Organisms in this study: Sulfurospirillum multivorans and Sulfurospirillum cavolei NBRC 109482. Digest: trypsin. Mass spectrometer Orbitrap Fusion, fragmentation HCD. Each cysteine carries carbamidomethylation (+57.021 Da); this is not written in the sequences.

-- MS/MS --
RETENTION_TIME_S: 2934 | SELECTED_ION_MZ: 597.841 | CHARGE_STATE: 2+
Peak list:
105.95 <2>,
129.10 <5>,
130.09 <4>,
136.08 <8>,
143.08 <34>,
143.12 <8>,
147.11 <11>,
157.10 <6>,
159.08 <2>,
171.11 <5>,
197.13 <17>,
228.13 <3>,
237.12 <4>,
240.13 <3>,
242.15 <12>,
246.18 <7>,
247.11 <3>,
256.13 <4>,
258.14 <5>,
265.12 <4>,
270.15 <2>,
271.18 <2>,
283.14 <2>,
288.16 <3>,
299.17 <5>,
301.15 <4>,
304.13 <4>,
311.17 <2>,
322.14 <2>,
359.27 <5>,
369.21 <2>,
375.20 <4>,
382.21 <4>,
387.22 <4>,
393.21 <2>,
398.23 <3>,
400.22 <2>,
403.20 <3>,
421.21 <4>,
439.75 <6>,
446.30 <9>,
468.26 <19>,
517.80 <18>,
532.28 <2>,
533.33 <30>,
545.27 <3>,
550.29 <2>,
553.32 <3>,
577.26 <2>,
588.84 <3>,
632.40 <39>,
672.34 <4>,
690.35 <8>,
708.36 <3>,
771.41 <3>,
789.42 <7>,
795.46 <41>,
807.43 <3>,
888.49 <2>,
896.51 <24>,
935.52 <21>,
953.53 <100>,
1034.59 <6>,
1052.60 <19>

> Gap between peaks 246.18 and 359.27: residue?
Subtraction gives 113.09, which matches the residue mass of leucine or isoleucine (L/I) (113.08).

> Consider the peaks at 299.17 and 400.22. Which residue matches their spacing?
gap=101.05; residue=threonine (T); residue mass=101.05

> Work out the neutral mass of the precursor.
Using (m/z − 1.00728) × 2, the mass is 1193.667 Da.

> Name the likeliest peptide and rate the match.
AAVGTYVSSLVK
Confidence: firm

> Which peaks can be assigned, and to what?
y1 = 147.11, y2 = 246.18, y3 = 359.27, y4 = 446.30, y5 = 533.33, y6 = 632.40, y7 = 795.46, y7^2+ = 398.23, y8 = 896.51, y9 = 953.53, y10 = 1052.60, b2 = 143.08, b3 = 242.15, b4 = 299.17, b5 = 400.22, y1-18 = 129.10, y1-17 = 130.09, y8-18^2+ = 439.75, y9-18 = 935.52, y9-18^2+ = 468.26, y10-18 = 1034.59, y10-18^2+ = 517.80, y11-18^2+ = 553.32, b5-18 = 382.21, b6-18 = 545.27, a4 = 271.18, precursor-18^2+ = 588.84, int. AV-28 = 143.12, int. VG = 157.10, int. GT = 159.08, int. AV = 171.11, int. AVG = 228.13, int. TY-28 = 237.12, int. VGT-18 = 240.13, int. TY-18 = 247.11, int. VGT = 258.14, int. TY = 265.12, int. SSL-18 = 270.15, int. SSL = 288.16, int. GTY-18 = 304.13, int. GTY = 322.14, int. VSSL = 387.22, int. VGTY = 421.21, Y immonium = 136.08

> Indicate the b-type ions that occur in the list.
b2, b3, b4 and b5.

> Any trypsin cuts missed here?
Missed sites: 0.

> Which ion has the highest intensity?
You are looking at y9 at m/z 953.53, which corresponds to the last 9 residues (GTYVSSLVK), charge 1+.